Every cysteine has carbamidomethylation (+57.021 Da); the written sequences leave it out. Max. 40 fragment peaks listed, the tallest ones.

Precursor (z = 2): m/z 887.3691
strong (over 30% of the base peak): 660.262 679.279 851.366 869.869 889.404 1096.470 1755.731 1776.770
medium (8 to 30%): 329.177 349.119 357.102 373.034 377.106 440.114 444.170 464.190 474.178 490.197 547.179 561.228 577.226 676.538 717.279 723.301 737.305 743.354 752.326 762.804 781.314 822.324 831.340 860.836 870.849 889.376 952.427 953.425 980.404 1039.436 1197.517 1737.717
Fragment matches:
ion	m/z
y3	464.190
y5	679.279
y7	851.366
y8	952.427
y9	1039.436
y10	1096.470
y11	1197.517
b4	490.197
b5	577.226
b8	822.324
b6-H2O	660.262
b7-H2O	717.279
internal CST	349.119
y8 M+1	953.425
Possible sequences:
* ITDCSTGSTTANTCER [0.99]
Monoisotopic mass: 1772.7305 Da
Cleavages seen: 8 of 15
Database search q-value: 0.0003
Source protein: Lipoprotein (CCNA_00169, A0A0H3C5B8)
Order taken from the database: I1-C4, T10-A11, N12-T13, C14-R16

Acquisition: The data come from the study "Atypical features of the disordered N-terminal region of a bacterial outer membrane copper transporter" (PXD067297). Species sampled: Caulobacter vibrioides NA1000. Sample details: strain: NA1000; medium: PYE. Enzyme used for proteolysis: trypsin. Data were collected on timsTOF Pro.